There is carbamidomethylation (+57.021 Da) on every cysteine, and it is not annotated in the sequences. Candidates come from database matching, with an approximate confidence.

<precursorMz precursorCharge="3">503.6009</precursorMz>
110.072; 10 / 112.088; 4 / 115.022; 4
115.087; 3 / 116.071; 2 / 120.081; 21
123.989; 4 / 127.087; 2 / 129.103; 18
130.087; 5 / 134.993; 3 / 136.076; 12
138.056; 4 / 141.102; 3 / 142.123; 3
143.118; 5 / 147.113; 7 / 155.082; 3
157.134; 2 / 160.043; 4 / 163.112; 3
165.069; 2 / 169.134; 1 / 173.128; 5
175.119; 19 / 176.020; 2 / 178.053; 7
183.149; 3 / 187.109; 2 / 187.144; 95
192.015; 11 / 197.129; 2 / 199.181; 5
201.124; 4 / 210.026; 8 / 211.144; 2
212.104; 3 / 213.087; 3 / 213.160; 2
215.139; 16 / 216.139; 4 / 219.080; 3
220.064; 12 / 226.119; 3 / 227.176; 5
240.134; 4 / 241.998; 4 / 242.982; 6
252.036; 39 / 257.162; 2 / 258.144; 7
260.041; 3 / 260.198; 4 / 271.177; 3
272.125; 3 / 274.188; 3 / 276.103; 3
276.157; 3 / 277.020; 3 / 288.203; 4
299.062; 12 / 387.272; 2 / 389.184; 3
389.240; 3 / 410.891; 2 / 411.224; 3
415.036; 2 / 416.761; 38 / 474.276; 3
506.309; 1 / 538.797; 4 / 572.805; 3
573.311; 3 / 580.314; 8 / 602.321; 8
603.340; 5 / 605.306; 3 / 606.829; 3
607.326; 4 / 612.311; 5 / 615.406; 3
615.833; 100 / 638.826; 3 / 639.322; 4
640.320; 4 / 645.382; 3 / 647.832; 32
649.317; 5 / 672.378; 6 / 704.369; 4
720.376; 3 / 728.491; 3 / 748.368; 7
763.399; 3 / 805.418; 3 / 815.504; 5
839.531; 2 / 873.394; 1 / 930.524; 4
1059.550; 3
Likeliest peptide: TIAM(ox)EDGLRFAIR - confident
PTMs: oxidation on M4; Monoisotopic mass: 1507.7817 Da; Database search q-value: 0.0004; Precursor neutral mass: 1507.781 Da
Assignments:
- imm. R-NH3, 112.088
- imm. F, 120.081
- y1+, 175.119
- a2+, 187.144
- b2-H2O+, 197.129
- b2+, 215.139
- y2-NH3+, 271.177
- y2+, 288.203
- y7++, 416.761
- y8++, 474.276
- y4+, 506.309
- y9++, 538.797
- y10-CH4SO++, 580.314
- y10++, 612.311
- y11-CH4SO++, 615.833
- y11-H2O++, 638.826
- y11-NH3++, 639.322
- y5-NH3+, 645.382
- y11++, 647.832
- y12-CH4SO++, 672.378
- y12++, 704.369
- y8-NH3+, 930.524
- y9-NH3+, 1059.550
Apparently also in the isolation window: M(ox)QLILLEK, 2+, precursor 502.30. Ions: y1+ 147.113, b2+ 276.103, y2+ 276.157, b3+ 389.184, y3+ 389.240, y5+ 615.406, y6+ 728.491

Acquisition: enzyme=trypsin. Peptides were fragmented with HCD and the spectra were recorded on Q Exactive HF.